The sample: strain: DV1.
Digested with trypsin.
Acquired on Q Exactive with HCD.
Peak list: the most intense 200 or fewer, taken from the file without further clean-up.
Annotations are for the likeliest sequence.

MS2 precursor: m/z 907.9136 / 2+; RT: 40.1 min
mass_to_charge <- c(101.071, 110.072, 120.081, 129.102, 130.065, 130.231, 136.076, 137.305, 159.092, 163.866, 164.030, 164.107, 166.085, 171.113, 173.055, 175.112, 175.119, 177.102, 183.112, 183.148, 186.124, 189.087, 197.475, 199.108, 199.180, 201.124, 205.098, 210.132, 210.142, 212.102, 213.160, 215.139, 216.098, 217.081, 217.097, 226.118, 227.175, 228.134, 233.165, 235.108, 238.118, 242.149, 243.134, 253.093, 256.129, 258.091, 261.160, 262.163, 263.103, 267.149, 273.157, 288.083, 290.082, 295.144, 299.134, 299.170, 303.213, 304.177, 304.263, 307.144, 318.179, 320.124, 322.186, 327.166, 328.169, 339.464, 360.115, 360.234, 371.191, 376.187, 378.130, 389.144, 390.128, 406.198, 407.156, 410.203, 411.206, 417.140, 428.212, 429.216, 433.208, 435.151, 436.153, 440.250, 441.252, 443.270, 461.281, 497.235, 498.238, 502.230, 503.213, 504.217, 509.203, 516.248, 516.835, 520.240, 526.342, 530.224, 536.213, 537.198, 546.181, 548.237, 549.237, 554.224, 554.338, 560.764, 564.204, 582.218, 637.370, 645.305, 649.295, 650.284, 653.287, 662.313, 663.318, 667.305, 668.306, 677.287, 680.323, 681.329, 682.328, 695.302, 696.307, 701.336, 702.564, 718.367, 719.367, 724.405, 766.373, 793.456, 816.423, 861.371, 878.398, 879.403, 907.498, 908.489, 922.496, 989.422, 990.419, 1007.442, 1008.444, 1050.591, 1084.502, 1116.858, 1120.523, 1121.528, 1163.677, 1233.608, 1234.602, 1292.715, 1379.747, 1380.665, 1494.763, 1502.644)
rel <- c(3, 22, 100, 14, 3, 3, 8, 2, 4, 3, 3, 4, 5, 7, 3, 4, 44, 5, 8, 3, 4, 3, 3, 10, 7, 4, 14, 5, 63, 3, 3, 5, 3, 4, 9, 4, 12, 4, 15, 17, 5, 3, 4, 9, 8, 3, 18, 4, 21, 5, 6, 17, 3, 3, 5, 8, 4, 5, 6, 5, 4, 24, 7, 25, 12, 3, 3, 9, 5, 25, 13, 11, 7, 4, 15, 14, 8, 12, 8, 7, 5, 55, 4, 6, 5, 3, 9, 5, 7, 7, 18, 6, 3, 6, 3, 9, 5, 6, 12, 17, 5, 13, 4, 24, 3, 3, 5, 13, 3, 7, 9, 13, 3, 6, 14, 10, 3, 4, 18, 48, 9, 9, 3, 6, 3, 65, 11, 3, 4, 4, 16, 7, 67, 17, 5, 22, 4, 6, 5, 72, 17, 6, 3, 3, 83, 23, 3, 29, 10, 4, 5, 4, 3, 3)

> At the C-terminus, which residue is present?
Arginine, symbol R.

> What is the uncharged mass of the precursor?
1813.813 Da, found by subtracting 1.00728 from the m/z and multiplying the difference by 2.

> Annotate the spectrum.
| m/z | ion |
|---|---|
| 120.081 | immonium F |
| 173.055 | internal GD |
| 175.119 | y1 |
| 177.102 | a2 |
| 186.124 | internal GK |
| 199.180 | internal LL-CO |
| 205.098 | b2 |
| 215.139 | internal LE-CO |
| 227.175 | internal LL |
| 233.165 | internal FL-CO |
| 235.108 | internal DF-CO |
| 243.134 | internal LE |
| 258.091 | internal C[Carbamidomethyl]P |
| 261.160 | internal FL |
| 262.163 | internal FL 13C |
| 263.103 | internal DF |
| 288.083 | internal GDD |
| 290.082 | internal EC[Carbamidomethyl] |
| 303.213 | y2 |
| 320.124 | b3 |
| 360.234 | y3 |
| 376.187 | internal DFL |
| 378.130 | internal DDF |
| 407.156 | a4 |
| 417.140 | b4-H2O |
| 435.151 | b4 |
| 436.153 | b4 13C |
| 443.270 | y4-H2O |
| 461.281 | y4 |
| 516.248 | internal LLEC[Carbamidomethyl] |
| 554.224 | a5 |
| 560.764 | y9++ |
| 564.204 | b5-H2O |
| 582.218 | b5 |
| 667.305 | a6 |
| 668.306 | a6 13C |
| 677.287 | b6-H2O |
| 695.302 | b6 |
| 696.307 | b6 13C |
| 701.336 | y6-NH3 |
| 718.367 | y6 |
| 719.367 | y6 13C |
| 861.371 | y7-NH3 |
| 878.398 | y7 |
| 879.403 | y7 13C |
| 989.422 | y8-H2O |
| 990.419 | y8-H2O 13C |
| 1007.442 | y8 |
| 1008.444 | y8 13C |
| 1120.523 | y9 |
| 1121.528 | y9 13C |
| 1233.608 | y10 |
| 1234.602 | y10 13C |
| 1380.665 | y11 |

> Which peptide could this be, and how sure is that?
FGDDFLLEC[Carbamidomethyl]PC[Carbamidomethyl]TGKR (confidence 99%)
Likely also present: ALHDSELKELSALAYR/2 at m/z 908.48, with b3 322.186, b6 653.287, b7 766.373, y7 793.456, y8 922.496, y9 1050.591, y10 1163.677, y11 1292.715, y12 1379.747